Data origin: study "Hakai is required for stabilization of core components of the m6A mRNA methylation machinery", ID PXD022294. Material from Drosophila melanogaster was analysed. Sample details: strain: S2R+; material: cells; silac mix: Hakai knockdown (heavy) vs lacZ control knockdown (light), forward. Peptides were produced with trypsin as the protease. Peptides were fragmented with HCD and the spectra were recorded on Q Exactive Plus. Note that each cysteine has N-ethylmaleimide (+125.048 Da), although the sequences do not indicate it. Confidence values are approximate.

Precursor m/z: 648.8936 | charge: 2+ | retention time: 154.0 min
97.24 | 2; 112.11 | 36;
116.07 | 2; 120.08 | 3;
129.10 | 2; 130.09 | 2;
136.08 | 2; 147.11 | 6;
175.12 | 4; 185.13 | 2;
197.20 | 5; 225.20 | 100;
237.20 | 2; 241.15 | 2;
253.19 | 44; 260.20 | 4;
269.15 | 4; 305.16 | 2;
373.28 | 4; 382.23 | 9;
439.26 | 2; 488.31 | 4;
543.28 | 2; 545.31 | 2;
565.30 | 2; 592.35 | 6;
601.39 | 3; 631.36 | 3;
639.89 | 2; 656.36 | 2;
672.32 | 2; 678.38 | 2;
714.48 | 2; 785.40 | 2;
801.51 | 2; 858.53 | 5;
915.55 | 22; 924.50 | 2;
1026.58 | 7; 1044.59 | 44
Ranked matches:
* [Delta:H(2)C(2)]-LLEGGSLLDIIK | 55%
Measured neutral mass: 1295.773 Da
Annotated peaks:
112.11  a1
129.10  y1-H2O
130.09  y1-NH3
147.11  y1
225.20  a2
253.19  b2
260.20  y2
373.28  y3
382.23  b3
439.26  b4
488.31  y4
565.30  b6-H2O
601.39  y5
639.89  parent-H2O 2+
678.38  b7-H2O
714.48  y6
801.51  y7
858.53  y8
915.55  y9
924.50  b9
1026.58  y10-H2O
1044.59  y10